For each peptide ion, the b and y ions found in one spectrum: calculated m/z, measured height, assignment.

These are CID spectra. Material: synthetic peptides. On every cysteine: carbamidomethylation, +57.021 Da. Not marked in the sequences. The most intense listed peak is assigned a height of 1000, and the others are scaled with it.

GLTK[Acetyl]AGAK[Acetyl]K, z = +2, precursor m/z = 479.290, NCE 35
#1 [147.11,70] y1
#2 [171.11,50] b2
#3 [272.16,110] b3
#4 [285.67,10] b6 2+
#5 [317.22,110] y2
#6 [343.71,60] y6 2+
#7 [388.26,110] y3
#8 [394.24,1000] y7 2+
#9 [406.24,10] b8 2+
#10 [442.27,80] b4
#11 [445.28,690] y4
#12 [450.78,30] y8 2+
#13 [513.30,250] b5
#14 [516.31,600] y5
#15 [570.32,60] b6
#16 [641.36,70] b7
#17 [686.42,210] y6
#18 [787.47,220] y7
#19 [811.47,290] b8

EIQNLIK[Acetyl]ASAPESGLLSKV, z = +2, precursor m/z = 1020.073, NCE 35
#1 [333.21,40] y3
#2 [371.19,10] b3
#3 [446.30,60] y4
#4 [465.27,30] y9 2+
#5 [485.24,10] b4
#6 [500.79,80] y10 2+
#7 [559.38,20] y5
#8 [579.82,120] y12 2+
#9 [598.32,70] b5
#10 [616.40,30] y6
#11 [703.43,90] y7
#12 [711.40,130] b6
#13 [712.38,20] b13 2+
#14 [777.96,10] y15 2+
#15 [797.43,10] b15 2+
#16 [832.48,20] y8
#17 [834.98,50] y16 2+
#18 [853.97,20] b16 2+
#19 [881.51,150] b7
#20 [897.49,30] b17 2+
#21 [899.01,70] y17 2+
#22 [929.53,1000] y9
#23 [952.55,340] b8
#24 [961.53,20] b18 2+
#25 [1000.57,340] y10
#26 [1039.58,120] b9
#27 [1087.60,490] y11
#28 [1110.62,130] b10
#29 [1158.64,370] y12
#30 [1328.74,420] y13
#31 [1336.71,20] b12
#32 [1423.74,20] b13
#33 [1441.83,130] y14
#34 [1554.91,20] y15
#35 [1593.85,70] b15
#36 [1668.95,20] y16
#37 [1706.93,90] b16
#38 [1793.96,50] b17

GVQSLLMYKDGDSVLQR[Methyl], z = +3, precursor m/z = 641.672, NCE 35
#1 [189.13,20] y1
#2 [285.16,40] b3
#3 [308.69,20] y5 2+
#4 [317.19,90] y2
#5 [372.19,30] b4
#6 [394.72,10] y7 2+
#7 [430.28,640] y3
#8 [452.23,20] y8 2+
#9 [485.27,160] b5
#10 [510.78,80] b9 2+
#11 [516.28,140] y9 2+
#12 [529.35,190] y4
#13 [568.29,110] b10 2+
#14 [596.81,110] b11 2+
#15 [598.36,550] b6
#16 [616.38,200] y5
#17 [654.32,130] b12 2+
#18 [663.33,330] y11 2+
#19 [697.83,210] b13 2+
#20 [719.87,1000] y12 2+
#21 [729.40,170] b7
#22 [731.40,60] y6
#23 [747.37,350] b14 2+
#24 [776.41,110] y13 2+
#25 [788.43,70] y7
#26 [803.91,170] b15 2+
#27 [819.93,360] y14 2+
#28 [867.94,100] b16 2+
#29 [883.96,300] y15 2+
#30 [892.46,100] b8
#31 [903.45,170] y8
#32 [1020.55,20] b9
#33 [1135.58,40] b10
#34 [1192.60,10] b11
#35 [1307.63,20] b12
#36 [1394.66,20] b13

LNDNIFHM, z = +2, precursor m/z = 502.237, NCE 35
#1 [150.06,177] y1
#2 [228.13,177] b2
#3 [287.12,206] y2
#4 [343.16,59] b3
#5 [427.71,1000] b7 2+
#6 [434.19,382] y3
#7 [445.69,971] y7 2+
#8 [457.20,147] b4
#9 [547.27,118] y4
#10 [570.29,118] b5
#11 [661.31,118] y5
#12 [717.36,118] b6
#13 [776.34,412] y6
#14 [854.42,441] b7
#15 [890.38,147] y7

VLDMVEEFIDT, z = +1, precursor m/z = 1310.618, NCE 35
#1 [459.23,10] b4
#2 [558.30,30] b5
#3 [687.34,50] b6
#4 [753.33,30] y6
#5 [816.38,160] b7
#6 [963.45,760] b8
#7 [1076.53,1000] b9
#8 [1191.56,440] b10

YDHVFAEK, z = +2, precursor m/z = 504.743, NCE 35
#1 [147.11,30] y1
#2 [258.12,30] b4 2+
#3 [276.16,30] y2
#4 [279.10,60] b2
#5 [347.19,110] y3
#6 [365.70,1000] y6 2+
#7 [367.17,30] b6 2+
#8 [416.16,170] b3
#9 [423.21,180] y7 2+
#10 [431.69,10] b7 2+
#11 [494.26,250] y4
#12 [515.22,60] b4
#13 [593.33,240] y5
#14 [662.29,50] b5
#15 [730.39,220] y6
#16 [733.33,60] b6
#17 [845.42,70] y7
#18 [862.37,150] b7

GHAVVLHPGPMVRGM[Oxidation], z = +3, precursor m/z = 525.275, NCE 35
#1 [166.05,66] y1
#2 [195.09,158] b2
#3 [266.12,79] b3
#4 [353.67,158] y6 2+
#5 [357.71,118] b7 2+
#6 [365.19,39] b4
#7 [379.18,26] y3
#8 [382.18,13] y7 2+
#9 [430.71,829] y8 2+
#10 [434.74,92] b9 2+
#11 [464.26,53] b5
#12 [478.24,39] y4
#13 [483.27,26] b10 2+
#14 [499.24,79] y9 2+
#15 [555.78,26] y10 2+
#16 [577.35,105] b6
#17 [598.32,26] b12 2+
#18 [605.32,145] y11 2+
#19 [609.28,26] y5
#20 [654.85,276] y12 2+
#21 [690.37,1000] y13 2+
#22 [704.89,118] b14 2+
#23 [706.34,197] y6
#24 [714.40,382] b7
#25 [763.36,79] y7
#26 [860.41,211] y8